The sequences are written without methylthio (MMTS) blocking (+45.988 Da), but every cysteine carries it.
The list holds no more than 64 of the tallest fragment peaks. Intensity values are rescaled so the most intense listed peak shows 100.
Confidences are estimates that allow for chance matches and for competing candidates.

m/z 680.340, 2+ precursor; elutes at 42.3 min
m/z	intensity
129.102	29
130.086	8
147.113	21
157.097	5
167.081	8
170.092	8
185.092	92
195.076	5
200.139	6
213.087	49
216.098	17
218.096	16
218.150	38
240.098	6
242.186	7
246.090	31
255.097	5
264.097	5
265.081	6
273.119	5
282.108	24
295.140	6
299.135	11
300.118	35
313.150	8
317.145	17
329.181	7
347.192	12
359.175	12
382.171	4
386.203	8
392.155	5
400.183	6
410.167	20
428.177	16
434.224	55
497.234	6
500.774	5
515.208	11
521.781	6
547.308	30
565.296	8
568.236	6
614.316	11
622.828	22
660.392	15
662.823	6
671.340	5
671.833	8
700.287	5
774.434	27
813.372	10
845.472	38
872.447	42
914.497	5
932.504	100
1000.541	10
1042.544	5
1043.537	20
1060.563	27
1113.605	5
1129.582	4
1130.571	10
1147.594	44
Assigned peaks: 932.504 = y9, 185.092 = a2, 434.224 = y4, 213.087 = b2, 1147.594 = y11, 218.150 = y2, 845.472 = y8, 300.118 = b3, 547.308 = y5, 129.102 = y1-H2O, 1060.563 = y10, 774.434 = y7, 282.108 = b3-H2O, 622.828 = y12++, 147.113 = y1, 1043.537 = y10-NH3, 410.167 = b4-H2O, 216.098 = internal SQ, 428.177 = b4, 660.392 = y6, 347.192 = y3, 515.208 = b5, 614.316 = y12-NH3++, 813.372 = b8, 1130.571 = y11-NH3, 386.203 = internal SANL, 565.296 = y11-H2O++, 130.086 = y1-NH3, 671.833 = prec-NH3++, 313.150 = internal PSQ, 329.181 = y3-H2O, 295.140 = internal PSQ-H2O, 400.183 = a4, 521.781 = y10-H2O++, 568.236 = b6-H2O, 200.139 = y2-H2O, 914.497 = y9-H2O, 195.076 = b2-H2O, 700.287 = b7, 671.340 = prec-H2O++, 1042.544 = y10-H2O, 273.119 = internal SAN, 1129.582 = y11-H2O
Peptide candidates:
1) DPSQSANLLSEAK	99%
Modified residues: none; Theoretical neutral mass: 1358.6678 Da; Bond coverage: 12 of 12; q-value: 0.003; Observed mass: 1358.665 Da; Residues the ladder does not order: none

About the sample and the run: Digestion of the proteins employed trypsin. Fragmentation method: HCD.